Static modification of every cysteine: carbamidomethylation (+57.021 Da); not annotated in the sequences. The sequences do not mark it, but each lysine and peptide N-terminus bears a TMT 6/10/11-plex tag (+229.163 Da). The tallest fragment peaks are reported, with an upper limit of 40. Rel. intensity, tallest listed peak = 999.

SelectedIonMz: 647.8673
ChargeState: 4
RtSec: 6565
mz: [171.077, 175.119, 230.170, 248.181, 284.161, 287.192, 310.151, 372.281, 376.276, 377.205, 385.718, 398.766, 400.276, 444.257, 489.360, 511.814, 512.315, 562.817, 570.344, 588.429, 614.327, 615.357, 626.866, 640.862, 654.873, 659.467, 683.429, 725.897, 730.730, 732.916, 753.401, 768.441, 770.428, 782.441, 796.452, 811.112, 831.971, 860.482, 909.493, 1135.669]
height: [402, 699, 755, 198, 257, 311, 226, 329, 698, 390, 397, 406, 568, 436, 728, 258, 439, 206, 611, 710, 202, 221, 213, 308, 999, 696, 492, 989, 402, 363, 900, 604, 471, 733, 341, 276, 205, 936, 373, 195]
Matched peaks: y13++ (654.873); b13++ (725.897); b16++ (860.482); y7-NH3 (753.401); cleaved tag (230.170); b14++ (782.441); y1 (175.119); b4 (570.344); b2 (400.276); b5 (683.429); y7 (770.428); y4 (444.257); int(P(ox)G) (171.077); y7++ (385.718); y7-NH3++ (377.205); y9-NH3 (909.493); y15++ (732.916); a2 (372.281); b1 (287.192); b11++ (640.862); int(LP(ox)G) (284.161); b9++ (562.817); b15++ (831.971)
Top candidate: GLP(ox)GLP(ox)GRDGVP(ox)GLVGVP(ox)GRP(ox)GVR - 0.75; else something unlisted - 0.25
Neutral mass: 2587.440 Da

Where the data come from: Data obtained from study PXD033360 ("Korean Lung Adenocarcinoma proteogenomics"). The sample was sourced from Homo sapiens. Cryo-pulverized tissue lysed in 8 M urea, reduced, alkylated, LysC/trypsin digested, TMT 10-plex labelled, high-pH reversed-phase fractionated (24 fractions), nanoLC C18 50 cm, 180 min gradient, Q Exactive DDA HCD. Experimental condition: material: lung tissue; clinical group: never-smoker lung adenocarcinoma without EGFR or ALK alteration; extract: tryptic peptides, high-pH reversed-phase fraction, global proteome; fraction: 12. The proteins had been digested by trypsin. Instrument = Q Exactive; fragmentation = HCD.